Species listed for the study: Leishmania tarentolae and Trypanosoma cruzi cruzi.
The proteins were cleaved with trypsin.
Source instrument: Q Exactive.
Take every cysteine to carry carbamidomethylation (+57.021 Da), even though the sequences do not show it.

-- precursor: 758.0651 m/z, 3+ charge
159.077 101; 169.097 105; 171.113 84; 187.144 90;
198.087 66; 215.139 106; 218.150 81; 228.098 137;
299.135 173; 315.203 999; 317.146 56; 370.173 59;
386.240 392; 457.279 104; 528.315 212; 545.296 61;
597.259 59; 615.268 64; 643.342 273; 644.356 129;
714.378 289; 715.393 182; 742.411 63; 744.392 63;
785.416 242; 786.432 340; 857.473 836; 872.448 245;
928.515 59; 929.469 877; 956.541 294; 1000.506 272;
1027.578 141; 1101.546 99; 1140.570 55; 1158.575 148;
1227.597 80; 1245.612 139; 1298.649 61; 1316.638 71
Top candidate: ITSKDVAAAVASGTAGSAADAAAPAK
How sure: secure, 99%
Alternative assignments: n/a
Mods: none; Molecular formula: C95H162N28O36; Share of listed intensity explained: 91%; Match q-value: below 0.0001; Protein: Dihydrolipoamide acetyltransferase component of pyruvate dehydrogenase complex (LtaPh_3627200, A0A640KUM4); Taxon: Leishmania tarentolae; Precursor neutral mass: 2271.173 Da
Annotation: {"internal AS": 159.077, "internal AP": 169.097, "internal VA": 171.113, "a2": 187.144, "b2": 215.139, "y2": 218.150, "y3": 315.203, "internal ASGT": 317.146, "y4": 386.240, "y5": 457.279, "y6": 528.315, "b5": 545.296, "y7": 643.342, "b6": 644.356, "y8": 714.378, "b7": 715.393, "b17²⁺": 744.392, "y9": 785.416, "b8": 786.432, "b9": 857.473, "y10": 872.448, "y11": 929.469, "b10": 956.541, "y12": 1000.506, "b11": 1027.578, "y13": 1101.546, "y14-H2O": 1140.570, "y14": 1158.575, "y15-H2O": 1227.597, "y15": 1245.612, "y16": 1316.638}